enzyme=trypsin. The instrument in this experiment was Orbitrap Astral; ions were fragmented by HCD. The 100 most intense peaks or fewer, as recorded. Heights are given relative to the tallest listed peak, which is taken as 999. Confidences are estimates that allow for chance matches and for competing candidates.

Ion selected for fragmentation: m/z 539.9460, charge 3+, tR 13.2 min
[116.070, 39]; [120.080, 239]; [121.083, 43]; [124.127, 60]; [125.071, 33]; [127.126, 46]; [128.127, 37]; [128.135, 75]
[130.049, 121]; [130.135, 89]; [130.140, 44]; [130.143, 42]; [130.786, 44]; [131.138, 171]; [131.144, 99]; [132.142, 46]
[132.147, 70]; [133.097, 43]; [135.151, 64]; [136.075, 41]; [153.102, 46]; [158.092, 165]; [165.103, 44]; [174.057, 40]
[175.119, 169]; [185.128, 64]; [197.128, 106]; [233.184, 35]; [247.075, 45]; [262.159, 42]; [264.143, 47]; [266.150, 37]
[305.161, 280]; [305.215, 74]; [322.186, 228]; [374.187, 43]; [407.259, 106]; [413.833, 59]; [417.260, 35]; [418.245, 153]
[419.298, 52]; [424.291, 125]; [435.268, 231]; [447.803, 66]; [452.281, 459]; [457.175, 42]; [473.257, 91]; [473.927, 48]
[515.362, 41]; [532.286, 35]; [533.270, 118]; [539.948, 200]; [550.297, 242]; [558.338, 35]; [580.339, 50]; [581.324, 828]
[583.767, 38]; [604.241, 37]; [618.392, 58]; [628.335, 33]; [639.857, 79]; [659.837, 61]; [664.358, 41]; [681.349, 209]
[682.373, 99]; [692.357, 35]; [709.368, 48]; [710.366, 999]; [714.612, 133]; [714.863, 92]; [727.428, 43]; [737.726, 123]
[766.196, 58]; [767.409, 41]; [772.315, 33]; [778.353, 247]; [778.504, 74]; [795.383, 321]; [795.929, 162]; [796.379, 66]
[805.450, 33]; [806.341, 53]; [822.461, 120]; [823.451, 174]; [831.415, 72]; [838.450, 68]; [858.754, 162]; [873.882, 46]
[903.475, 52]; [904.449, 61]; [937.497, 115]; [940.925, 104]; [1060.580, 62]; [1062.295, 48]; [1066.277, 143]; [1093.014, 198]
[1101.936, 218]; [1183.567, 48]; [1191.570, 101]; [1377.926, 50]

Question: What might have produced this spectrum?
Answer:
1. (tmtpro)-FEELNMDLFR	high, 99%

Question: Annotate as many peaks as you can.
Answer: imm(F) = 120.080, imm(F) iso1 = 121.083, tag reporter = 127.126, tag reporter = 128.127, tag reporter = 128.135, tag reporter = 130.135, tag reporter = 130.140, tag reporter = 130.143, tag reporter = 131.138, tag reporter = 131.144, tag reporter = 132.142, tag reporter = 132.147, tag reporter = 135.151, y1-17 = 158.092, y1 = 175.119, int(MD) = 247.075, y2-17 = 305.161, tag ion = 305.215, y2 = 322.186, y3-18 = 417.260, y3-17 = 418.245, a1 = 424.291, y3 = 435.268, b1 = 452.281, y4-18 = 532.286, y4-17 = 533.270, precursor^3+ = 539.948, y4 = 550.297, b2 = 581.324, y5 = 681.349, a3 = 682.373, b3-18 = 692.357, b3 = 710.366, y6-17 = 778.353, y6 = 795.383, y6 iso1 = 796.379, b4-18 = 805.450, b4 = 823.451, b5 = 937.497, b7 = 1183.567

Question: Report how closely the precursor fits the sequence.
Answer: m/z calculated: 539.9470. Resulting error: -1.9 ppm.

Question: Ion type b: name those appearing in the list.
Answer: b1, b2, b3, b4, b5 and b7.

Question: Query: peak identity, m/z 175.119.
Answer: mz=175.119; ion=y1; description=the last residue (R), charge 1+